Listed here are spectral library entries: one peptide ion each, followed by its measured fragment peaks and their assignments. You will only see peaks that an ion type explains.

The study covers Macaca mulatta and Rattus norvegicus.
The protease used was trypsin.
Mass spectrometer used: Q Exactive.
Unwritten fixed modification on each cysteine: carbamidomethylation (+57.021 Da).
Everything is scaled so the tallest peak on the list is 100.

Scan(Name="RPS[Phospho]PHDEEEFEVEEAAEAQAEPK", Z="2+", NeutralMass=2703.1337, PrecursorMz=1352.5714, Mz=[200.101,201.085,226.153,244.163,254.159,323.180,355.194,444.238,572.299,643.338,672.319,770.293,914.454,982.412,1043.478,1059.453,1172.539,1181.997,1271.625,1303.587,1335.563,1532.595,1533.596,1547.695,1916.858,1917.831,1934.820,1963.789,2283.992,2352.956,2362.978,2363.981,2450.945,2451.956], int=[3,3,10,25,100,35,11,12,3,17,8,6,3,6,8,3,8,3,3,54,3,3,3,3,2,2,7,6,13,11,3,7,3,6], ann=["internal-AQ","internal-EA","y2-H2O","y2","b2","b3-H3PO4","y3-H2O","y4","y5","y6","b6-H3PO4","b6","y9","b17-H3PO4++","y10","b9-H3PO4","y11","b21-H3PO4++","y12","precursor-H3PO4++","b11-H3PO4","b12","b12 isotope","y14","y17-H2O","y17-NH3","y17","b17-H3PO4","y20","y21-H3PO4","b21-H3PO4","b21-H3PO4 isotope","y21","y21 isotope"])
How sure: 99%